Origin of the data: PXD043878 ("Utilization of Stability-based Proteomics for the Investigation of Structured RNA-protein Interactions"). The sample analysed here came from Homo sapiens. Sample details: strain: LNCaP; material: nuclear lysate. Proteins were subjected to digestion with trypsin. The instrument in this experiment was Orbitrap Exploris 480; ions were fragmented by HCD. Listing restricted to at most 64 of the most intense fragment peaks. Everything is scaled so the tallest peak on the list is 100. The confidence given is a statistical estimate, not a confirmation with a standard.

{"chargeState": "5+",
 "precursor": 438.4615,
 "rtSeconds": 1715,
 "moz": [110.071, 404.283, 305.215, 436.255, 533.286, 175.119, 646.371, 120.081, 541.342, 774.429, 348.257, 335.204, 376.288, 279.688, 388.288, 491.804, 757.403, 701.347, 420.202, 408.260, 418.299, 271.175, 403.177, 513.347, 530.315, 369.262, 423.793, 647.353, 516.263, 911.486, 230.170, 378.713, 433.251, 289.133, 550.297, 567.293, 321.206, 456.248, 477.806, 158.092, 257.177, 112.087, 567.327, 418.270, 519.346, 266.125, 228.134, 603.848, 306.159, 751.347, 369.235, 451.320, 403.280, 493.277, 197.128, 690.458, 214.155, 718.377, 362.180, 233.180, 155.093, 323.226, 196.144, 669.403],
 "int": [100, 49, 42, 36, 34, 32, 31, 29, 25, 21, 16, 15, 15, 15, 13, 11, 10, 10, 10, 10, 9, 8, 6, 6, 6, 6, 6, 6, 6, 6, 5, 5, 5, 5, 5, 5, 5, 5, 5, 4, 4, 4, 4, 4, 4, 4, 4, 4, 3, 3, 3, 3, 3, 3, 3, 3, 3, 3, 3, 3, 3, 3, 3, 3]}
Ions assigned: 175.119 y1 +R; 418.270 y4++ +DLK[+304.2071]; 530.315 y6++ +SH; 603.848 y7++ +F; 436.255 b1 +[+304.2071]-M; 550.297 b2 +N; 491.804 b3++ +K[+304.2071]; 158.092 y1-NH3; 408.260 a1; 110.071 imm(H); 112.087 imm(R-NH3); 120.081 imm(F); 305.215 intact tag
Candidate: [+304.2071]-MNK[+304.2071]FSHDLK[+304.2071]R
Match probability: 99%
Close rivals: n/a
Modified residues: a TMTpro tag on the N-terminus, a TMTpro tag on K3 and a TMTpro tag on K9
Calculated monoisotopic mass: 2187.2768 Da
Precursor error: -2.6 ppm
Explained intensity: 40%
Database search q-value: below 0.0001
Taxon: Homo sapiens
Stretches of unproven order: S5-H6, D7-K9